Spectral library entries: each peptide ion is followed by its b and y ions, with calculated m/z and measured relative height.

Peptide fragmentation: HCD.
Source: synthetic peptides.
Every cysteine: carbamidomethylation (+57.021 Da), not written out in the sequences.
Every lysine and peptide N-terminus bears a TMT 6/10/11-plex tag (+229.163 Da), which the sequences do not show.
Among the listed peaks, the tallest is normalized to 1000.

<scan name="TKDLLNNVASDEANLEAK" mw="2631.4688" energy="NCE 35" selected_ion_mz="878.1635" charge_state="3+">
<mz>331.2179 344.7415 376.2757 402.2550 447.3128 458.7970 515.3391 572.3605 576.3555 629.3820 678.9162 688.4758 689.4395 714.4348 757.9507 803.5027 815.4642 874.5195 879.9855 915.5041 916.5868 972.5256 1003.5621 1029.6709 1118.5891 1143.7137 1205.6211 1257.7567 1276.6582 1356.8251 1375.7267 1427.8622 1489.7695 1603.8125</mz>
<rel_int>20 10 280 610 420 170 160 440 350 1000 330 30 190 180 40 330 220 170 110 40 70 40 100 70 80 90 170 110 180 40 20 20 10 20</rel_int>
<assignment>"b1" "b2^2" "y1" "b3^2" "y2" "b4^2" "b5^2" "b6^2" "y3" "b7^2" "b8^2" "b2" "y4" "b9^2" "b10^2" "b3" "b11^2" "y6" "b12^2" "b13^2" "b4" "b14^2" "y7" "b5" "y8" "b6" "y9" "b7" "y10" "b8" "y11" "b9" "y12" "y13"</assignment>
</scan>

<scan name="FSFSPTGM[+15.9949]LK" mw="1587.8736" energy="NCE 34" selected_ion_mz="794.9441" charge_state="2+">
<mz>376.2757 377.2386 446.2622 464.2707 489.3598 489.7782 611.3391 693.4167 698.3711 794.4644 891.5171 896.4716 953.4930 978.5491 1125.6176 1212.6495 1213.6124</mz>
<rel_int>420 400 50 300 160 10 290 50 550 1000 170 70 50 70 30 70 40</rel_int>
<assignment>"y1" "b1" "y6^2" "b2" "y2" "y7^2" "b3" "y4" "b4" "y5" "y6" "b6" "b7" "y7" "y8" "y9" "b9"</assignment>
</scan>

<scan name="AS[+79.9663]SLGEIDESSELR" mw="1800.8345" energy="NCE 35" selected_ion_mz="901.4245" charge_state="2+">
<mz>175.1190 288.2030 301.2073 417.2456 468.2057 504.2776 555.2377 591.3097 668.3218 720.3522 725.3433 835.3792 854.3858 948.4633 967.4699 1077.5059 1082.4968 1134.5273 1247.6113 1334.6434</mz>
<rel_int>910 970 610 60 100 90 40 430 90 1000 30 160 130 190 80 40 80 240 120 200</rel_int>
<assignment>"y1" "y2" "b1" "y3" "b2" "y4" "b3" "y5" "b4" "y6" "b5" "y7" "b6" "y8" "b7" "y9" "b8" "y10" "y11" "y12"</assignment>
</scan>

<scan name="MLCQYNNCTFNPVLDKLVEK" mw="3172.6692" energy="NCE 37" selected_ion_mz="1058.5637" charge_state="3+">
<mz>361.2107 376.2757 474.2948 505.3183 537.8680 595.3815 604.3867 634.3254 651.9235 717.4708 749.9841 762.3840 807.0056 925.4473 1039.4902 1074.7288 1189.7556 1206.6536 1302.8397 1498.9609</mz>
<rel_int>600 900 530 390 1000 110 350 350 210 260 780 580 170 400 280 260 200 120 130 150</rel_int>
<assignment>"b1" "y1" "b2" "y2" "y5^2" "y6^2" "y3" "b3" "y7^2" "y4" "y9^2" "b4" "y10^2" "b5" "b6" "y5" "y6" "y16^2" "y7" "y9"</assignment>
</scan>

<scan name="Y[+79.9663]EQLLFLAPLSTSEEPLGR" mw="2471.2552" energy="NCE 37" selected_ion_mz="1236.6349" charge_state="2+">
<mz>175.1190 232.1404 345.2245 442.2773 473.1999 571.3198 602.2424 700.3624 730.3010 787.3945 843.3851 888.4421 956.4692 975.4742 1088.5582 1103.5376 1185.6110 1216.6217 1256.6481 1287.6588 1369.7322 1497.7955 1516.8005 1629.8846 1742.9688 1871.0273</mz>
<rel_int>190 100 20 1000 420 340 450 60 830 120 890 80 840 170 50 660 980 460 610 340 330 20 440 280 130 50</rel_int>
<assignment>"y1" "y2" "y3" "y4" "b1" "y5" "b2" "y6" "b3" "y7" "b4" "y8" "b5" "y9" "y10" "b6" "y11" "b7" "y12" "b8" "y13" "b10" "y14" "y15" "y16" "y17"</assignment>
</scan>

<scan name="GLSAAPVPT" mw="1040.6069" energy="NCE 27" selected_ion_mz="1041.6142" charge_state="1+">
<mz>217.1183 400.2757 413.2395 484.2766 487.3078 558.3448 629.3820 726.4348 825.5032 922.5559</mz>
<rel_int>70 50 20 20 70 270 1000 110 950 10</rel_int>
<assignment>"y2" "b2" "y4" "y5" "b3" "b4" "b5" "b6" "b7" "b8"</assignment>
</scan>

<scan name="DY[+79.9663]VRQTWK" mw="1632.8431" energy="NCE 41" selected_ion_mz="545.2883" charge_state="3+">
<mz>281.6812 345.1971 376.2757 422.2018 474.2849 486.2311 523.8190 536.7549 562.3550 588.2268 629.7946 645.3339 663.4027 687.2952 791.4613 843.3964</mz>
<rel_int>30 510 1000 330 60 70 40 30 460 330 50 150 240 170 90 20</rel_int>
<assignment>"y2^2" "b1" "y1" "b4^2" "y5^2" "b5^2" "y6^2" "b6^2" "y2" "b2" "b7^2" "y7^2" "y3" "b3" "y4" "b4"</assignment>
</scan>

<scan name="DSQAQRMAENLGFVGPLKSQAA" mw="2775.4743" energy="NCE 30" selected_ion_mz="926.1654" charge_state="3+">
<mz>161.0921 345.1971 458.2459 472.2923 500.8031 550.3373 559.2847 560.2878 623.8060 631.3249 680.8275 733.4406 737.3695 765.8802 830.4670 839.4144 888.9487 917.4594 943.5774 1000.5989 1099.6672 1216.6495 1303.7572 1776.8900</mz>
<rel_int>62 688 125 250 188 125 62 188 438 125 438 312 375 625 250 1000 750 438 500 1000 250 125 188 62</rel_int>
<assignment>"y2" "b1" "b6^2" "y7^2" "y8^2" "y9^2" "b8^2" "b3" "b9^2" "b4" "b10^2" "y5" "b11^2" "b12^2" "y14^2" "b13^2" "b14^2" "b15^2" "y7" "y8" "y9" "y21^2" "y11" "b14"</assignment>
</scan>

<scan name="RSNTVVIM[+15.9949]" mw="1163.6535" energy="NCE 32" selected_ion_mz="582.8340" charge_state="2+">
<mz>166.0532 279.1373 344.7006 378.2057 386.2713 394.2348 443.7690 500.3111 688.3940 787.4623 886.5308 999.6149</mz>
<rel_int>360 230 70 20 20 310 1000 610 40 240 620 170</rel_int>
<assignment>"y1" "y2" "b4^2" "y3" "b1" "b5^2" "b6^2" "b7^2" "b4" "b5" "b6" "b7"</assignment>
</scan>

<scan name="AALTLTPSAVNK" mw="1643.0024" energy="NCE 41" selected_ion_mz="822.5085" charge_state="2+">
<mz>301.2073 372.2444 376.2757 473.2820 485.3285 490.3187 586.3762 589.3871 660.4242 699.4603 747.4562 800.5079 844.5090 945.5566 984.5927 1055.6299 1058.6407 1159.6884 1272.7725</mz>
<rel_int>680 1000 320 70 680 400 750 160 110 310 70 210 410 90 30 20 30 30 10</rel_int>
<assignment>"b1" "b2" "y1" "y7^2" "b3" "y2" "b4" "y3" "y4" "b5" "y5" "b6" "y6" "y7" "b8" "b9" "y8" "y9" "y10"</assignment>
</scan>

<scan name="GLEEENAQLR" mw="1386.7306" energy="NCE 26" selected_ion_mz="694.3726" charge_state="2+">
<mz>175.1190 287.1917 288.2030 400.2757 416.2616 487.2987 529.3184 551.2804 601.3416 658.3609 730.3842 787.4035 859.4268 901.4465 972.4836 988.4694 1100.5421 1101.5535 1213.6262</mz>
<rel_int>1000 260 140 400 70 80 630 40 610 670 460 650 440 320 370 300 620 450 460</rel_int>
<assignment>"y1" "b1" "y2" "b2" "y3" "y4" "b3" "y9^2" "y5" "b4" "y6" "b5" "y7" "b6" "b7" "y8" "b8" "y9" "b9"</assignment>
</scan>

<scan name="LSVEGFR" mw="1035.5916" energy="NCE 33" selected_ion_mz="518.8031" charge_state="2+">
<mz>175.1190 322.1874 343.2543 379.2088 430.2863 508.2514 529.3547 607.3198 658.3973 694.3519 715.4188 862.4872</mz>
<rel_int>840 30 390 1000 250 80 380 90 870 470 720 350</rel_int>
<assignment>"y1" "y2" "b1" "y3" "b2" "y4" "b3" "y5" "b4" "y6" "b5" "b6"</assignment>
</scan>